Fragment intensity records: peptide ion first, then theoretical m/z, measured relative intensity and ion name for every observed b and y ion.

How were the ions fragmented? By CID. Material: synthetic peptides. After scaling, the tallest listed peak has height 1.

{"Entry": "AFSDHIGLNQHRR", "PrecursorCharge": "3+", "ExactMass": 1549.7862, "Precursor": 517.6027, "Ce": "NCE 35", "m_z": [166.114, 175.119, 219.113, 234.643, 306.145, 331.220, 336.161, 355.694, 412.236, 421.172, 421.214, 440.747, 468.279, 478.235, 497.289, 542.265, 558.231, 565.818, 596.338, 610.794, 623.332, 666.848, 671.315, 710.380, 728.336, 740.382, 823.465, 841.420, 880.486, 955.463, 993.570, 1083.522], "relInt": [0.01, 0.01, 0.05, 0.01, 0.01, 0.01, 0.01, 0.01, 0.01, 0.01, 0.01, 0.13, 0.01, 0.01, 0.13, 0.01, 0.02, 0.24, 0.01, 0.01, 0.14, 1.00, 0.03, 0.01, 0.01, 0.05, 0.01, 0.01, 0.01, 0.01, 0.01, 0.01], "label": ["y2^2+", "y1", "b2", "y3^2+", "b3", "y2", "b6^2+", "y5^2+", "y6^2+", "b4", "b8^2+", "y7^2+", "y3", "b9^2+", "y8^2+", "b10^2+", "b5", "y9^2+", "y4", "b11^2+", "y10^2+", "y11^2+", "b6", "y5", "b7", "y12^2+", "y6", "b8", "y7", "b9", "y8", "b10"]}

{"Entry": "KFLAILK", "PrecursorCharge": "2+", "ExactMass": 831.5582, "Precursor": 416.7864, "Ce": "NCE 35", "m_z": [147.113, 260.197, 276.171, 279.205, 287.192, 352.739, 373.281, 389.255, 444.318, 460.292, 557.402, 573.376, 686.460, 704.471], "relInt": [0.07, 0.08, 0.03, 0.01, 0.01, 0.01, 0.03, 0.13, 0.08, 0.01, 0.39, 0.08, 0.15, 1.00], "label": ["y1", "y2", "b2", "y5^2+", "b5^2+", "y6^2+", "y3", "b3", "y4", "b4", "y5", "b5", "b6", "y6"]}

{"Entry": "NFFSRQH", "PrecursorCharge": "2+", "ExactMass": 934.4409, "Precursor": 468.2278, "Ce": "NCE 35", "m_z": [156.077, 262.119, 264.138, 284.135, 337.672, 409.187, 411.206, 440.236, 496.219, 527.268, 652.320, 674.337, 780.379, 821.405], "relInt": [0.08, 0.20, 0.01, 0.01, 0.19, 0.21, 0.29, 0.11, 0.02, 0.43, 0.06, 1.00, 0.25, 0.02], "label": ["y1", "b2", "y4^2+", "y2", "y5^2+", "b3", "y6^2+", "y3", "b4", "y4", "b5", "y5", "b6", "y6"]}

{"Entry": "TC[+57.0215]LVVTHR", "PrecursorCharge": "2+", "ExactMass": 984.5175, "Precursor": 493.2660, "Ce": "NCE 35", "m_z": [175.119, 256.651, 262.086, 306.185, 312.178, 362.727, 375.170, 406.210, 413.226, 442.742, 474.238, 512.294, 573.307, 611.362, 674.354, 724.446, 811.413, 884.477], "relInt": [0.05, 0.01, 0.44, 0.01, 0.11, 0.04, 0.41, 0.01, 0.48, 0.19, 0.28, 0.76, 0.08, 0.77, 0.02, 1.00, 0.05, 0.01], "label": ["y1", "y4^2+", "b2", "y5^2+", "y2", "y6^2+", "b3", "b7^2+", "y3", "y7^2+", "b4", "y4", "b5", "y5", "b6", "y6", "b7", "y7"]}